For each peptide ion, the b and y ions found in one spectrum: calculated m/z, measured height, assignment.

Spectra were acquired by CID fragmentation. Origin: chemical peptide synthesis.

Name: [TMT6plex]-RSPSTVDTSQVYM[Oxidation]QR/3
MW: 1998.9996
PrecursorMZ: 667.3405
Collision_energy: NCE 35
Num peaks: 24
303.178 1 y2
379.722 3 b5^2+
386.271 2 b1
429.256 5 b6^2+
450.213 5 y3
486.769 100 b7^2+
537.293 6 b8^2+
572.259 3 y9^2+
580.809 6 b9^2+
613.276 12 y4
644.838 24 b10^2+
657.388 2 b4
694.373 17 b11^2+
712.345 7 y5
758.436 1 b5
775.904 4 b12^2+
840.403 6 y6
849.422 4 b13^2+
857.504 2 b6
913.451 3 b14^2+
927.435 4 y7
972.531 2 b7
1028.483 16 y8
1143.510 3 y9

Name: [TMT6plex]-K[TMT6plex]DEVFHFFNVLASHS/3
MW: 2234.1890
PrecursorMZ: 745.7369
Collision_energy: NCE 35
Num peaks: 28
243.109 7 y2
330.141 4 y3
351.731 13 b2^2+
401.178 4 y4
416.252 7 b3^2+
465.787 7 b4^2+
514.262 4 y5
539.321 7 b5^2+
579.788 4 y10^2+
607.850 42 b6^2+
613.330 7 y6
653.322 4 y11^2+
681.385 29 b7^2+
702.455 24 b2
727.373 100 y7
754.919 9 b8^2+
811.940 22 b9^2+
831.498 7 b3
861.474 62 b10^2+
874.442 4 y8
918.016 62 b11^2+
930.566 9 b4
953.535 51 b12^2+
997.051 18 b13^2+
1021.510 13 y9
1077.635 7 b5
1158.569 4 y10
1214.693 2 b6

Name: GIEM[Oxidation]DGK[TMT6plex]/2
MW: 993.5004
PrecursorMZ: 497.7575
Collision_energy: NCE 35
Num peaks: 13
171.113 5 b2
300.155 4 b3
348.183 15 y4^2+
376.276 20 y1
412.705 59 y5^2+
433.297 52 y2
447.191 17 b4
469.247 100 y6^2+
548.324 40 y3
562.218 21 b5
619.239 4 b6
695.360 27 y4
824.402 5 y5

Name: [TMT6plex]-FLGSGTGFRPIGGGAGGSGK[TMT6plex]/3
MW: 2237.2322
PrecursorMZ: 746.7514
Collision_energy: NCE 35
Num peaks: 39
376.276 9 y1
377.239 30 b1
381.719 1 y7^2+
433.297 9 y2
490.323 20 b2
520.329 7 y3
543.809 11 y11^2+
547.344 12 b3
576.822 4 b9^2+
577.351 59 y4
621.859 5 y12^2+
634.372 28 y5
681.890 6 b11^2+
691.398 7 b5
695.394 6 y13^2+
705.409 8 y6
710.401 6 b12^2+
723.904 13 y14^2+
738.912 3 b13^2+
762.431 7 y7
767.422 4 b14^2+
774.428 8 y15^2+
792.445 8 b6
802.941 26 y16^2+
819.452 10 y8
831.452 8 b16^2+
846.455 22 y17^2+
849.467 11 b7
859.962 3 b17^2+
874.966 100 y18^2+
876.474 29 y9
903.478 6 b18^2+
931.989 68 b19^2+
989.558 3 y10
996.535 15 b8
1086.610 42 y11
1152.636 3 b9
1362.773 1 b11
1604.875 1 y16

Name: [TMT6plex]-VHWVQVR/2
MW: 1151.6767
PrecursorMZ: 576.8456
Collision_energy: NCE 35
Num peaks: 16
175.119 9 y1
274.187 3 y2
329.239 41 b1
376.226 16 b4^2+
402.246 6 y3
412.730 14 y6^2+
440.256 49 b5^2+
466.298 27 b2
489.790 10 b6^2+
501.314 15 y4
652.377 15 b3
687.394 41 y5
751.445 31 b4
824.453 100 y6
879.504 18 b5
978.572 20 b6

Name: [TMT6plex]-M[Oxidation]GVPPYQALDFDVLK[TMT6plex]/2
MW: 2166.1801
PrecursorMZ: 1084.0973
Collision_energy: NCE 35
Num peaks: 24
376.276 7 y1
377.206 3 b1
434.227 6 b2
489.360 6 y2
533.295 34 b3
588.428 22 y3
703.455 5 y4
817.953 44 y12^2+
850.524 32 y5
890.464 2 b6
965.551 9 y6
1018.523 3 b7
1149.672 9 y8
1202.644 3 b9
1277.730 4 y9
1317.671 11 b10
1440.794 4 y10
1464.740 1 b11
1537.846 6 y11
1579.766 9 b12
1634.899 100 y12
1678.835 2 b13
1790.989 4 y14
1791.919 7 b14

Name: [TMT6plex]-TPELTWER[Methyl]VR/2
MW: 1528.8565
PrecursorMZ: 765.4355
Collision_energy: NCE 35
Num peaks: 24
274.187 10 y2
331.218 94 b1
380.217 2 y5^2+
428.271 9 b2
430.741 3 y6^2+
444.304 52 y3
487.283 17 y7^2+
551.804 4 y8^2+
557.313 82 b3
573.347 12 y4
600.330 95 y9^2+
628.845 44 b8^2+
670.397 58 b4
678.380 91 b9^2+
759.426 8 y5
771.445 27 b5
860.474 22 y6
957.524 29 b6
973.558 62 y7
1086.567 100 b7
1102.600 5 y8
1199.653 98 y9
1256.684 17 b8
1355.752 46 b9

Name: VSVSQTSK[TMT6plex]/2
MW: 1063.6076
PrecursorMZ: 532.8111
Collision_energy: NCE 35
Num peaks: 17
187.108 7 b2
286.176 8 b3
346.711 6 y4^2+
373.208 7 b4
376.276 76 y1
390.227 16 y5^2+
439.761 42 y6^2+
463.308 98 y2
483.277 46 y7^2+
501.267 73 b5
564.355 100 y3
602.314 22 b6
689.346 13 b7
692.414 34 y4
779.446 69 y5
878.514 3 y6
965.547 1 y7

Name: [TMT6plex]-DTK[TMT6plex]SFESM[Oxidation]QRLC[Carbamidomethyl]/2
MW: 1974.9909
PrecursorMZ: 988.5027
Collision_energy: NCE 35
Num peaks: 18
345.197 9 b1
446.245 1 b2
576.292 3 y4
583.827 1 b6^2+
765.884 3 y10^2+
803.503 8 b3
810.360 36 y6
816.408 100 y11^2+
842.940 21 b10^2+
890.535 11 b4
899.482 27 b11^2+
939.402 9 y7
1037.603 4 b5
1086.471 3 y8
1166.646 32 b6
1173.503 4 y9
1253.678 3 b7
1631.808 5 y11

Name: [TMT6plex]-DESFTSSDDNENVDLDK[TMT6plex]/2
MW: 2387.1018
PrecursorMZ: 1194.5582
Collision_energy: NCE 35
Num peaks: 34
345.197 14 b1
376.276 65 y1
474.240 23 b2
491.303 22 y2
561.272 19 b3
588.309 1 y8^2+
604.387 83 y3
703.336 2 y10^2+
708.340 24 b4
719.414 33 y4
809.388 22 b5
818.482 10 y5
896.420 20 b6
914.426 5 y14^2+
932.525 46 y6
983.452 14 b7
1022.463 4 y16^2+
1061.568 14 y7
1098.479 100 b8
1175.611 85 y8
1213.506 95 b9
1290.637 75 y9
1327.549 13 b10
1405.664 12 y10
1456.591 26 b11
1492.696 20 y11
1570.634 12 b12
1579.729 19 y12
1669.703 17 b13
1680.776 12 y13
1784.730 48 b14
1827.845 7 y14
1897.814 10 b15
1914.877 14 y15

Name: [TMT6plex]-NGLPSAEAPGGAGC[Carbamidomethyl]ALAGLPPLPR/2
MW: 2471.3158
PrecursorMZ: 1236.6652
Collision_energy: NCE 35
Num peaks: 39
344.213 2 b1
401.235 16 b2
482.309 2 y4
514.319 57 b3
579.361 49 y5
692.445 2 y6
698.403 7 b5
749.467 10 y7
752.409 4 y16^2+
769.441 10 b6
787.927 2 y17^2+
820.504 8 y8
898.483 54 b7
933.588 4 y9
969.520 53 b8
980.009 4 y21^2+
1004.625 6 y10
1066.573 1 b9
1123.594 5 b10
1164.656 3 y11
1180.616 3 b11
1221.677 10 y12
1251.653 3 b12
1292.714 5 y13
1308.675 2 b13
1349.736 8 y14
1406.757 5 y15
1468.705 3 b14
1503.810 100 y16
1539.742 2 b15
1574.847 39 y17
1652.826 3 b16
1703.890 11 y18
1723.864 5 b17
1774.927 7 y19
1780.885 6 b18
1861.959 3 y20
1893.969 28 b19
1959.012 69 y21